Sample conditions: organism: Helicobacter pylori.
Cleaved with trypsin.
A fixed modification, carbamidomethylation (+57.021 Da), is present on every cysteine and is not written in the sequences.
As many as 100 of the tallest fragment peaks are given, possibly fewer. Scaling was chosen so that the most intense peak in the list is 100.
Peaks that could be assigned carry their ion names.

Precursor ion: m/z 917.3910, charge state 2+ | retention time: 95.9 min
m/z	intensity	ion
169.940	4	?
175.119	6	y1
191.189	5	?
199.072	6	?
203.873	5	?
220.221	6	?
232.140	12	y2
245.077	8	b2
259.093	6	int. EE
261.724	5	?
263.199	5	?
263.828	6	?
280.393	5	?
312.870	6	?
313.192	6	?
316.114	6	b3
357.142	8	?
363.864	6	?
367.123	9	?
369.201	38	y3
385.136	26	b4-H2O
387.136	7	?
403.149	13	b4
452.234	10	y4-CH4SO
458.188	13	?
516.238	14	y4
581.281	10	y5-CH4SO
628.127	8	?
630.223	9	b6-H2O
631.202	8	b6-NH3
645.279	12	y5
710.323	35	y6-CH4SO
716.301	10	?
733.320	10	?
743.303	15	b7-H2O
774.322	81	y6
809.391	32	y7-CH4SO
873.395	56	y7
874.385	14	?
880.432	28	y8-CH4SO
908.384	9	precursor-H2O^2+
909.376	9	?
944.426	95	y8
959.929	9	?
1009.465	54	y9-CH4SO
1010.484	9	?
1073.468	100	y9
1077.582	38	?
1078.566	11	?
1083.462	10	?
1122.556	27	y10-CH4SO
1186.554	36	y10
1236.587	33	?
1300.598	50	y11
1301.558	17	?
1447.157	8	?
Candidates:
- EDASMNLEAVEEM[Oxidation]HGR (confident)
Modified residues: oxidation on M13 | Theoretical neutral mass: 1832.7669 Da | Mass error: +0.3 ppm | Share of listed intensity explained: 73% | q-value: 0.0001 | Protein's organism: Helicobacter pylori | Observed mass: 1832.767 Da | Residues whose order the peaks leave open: E1-D2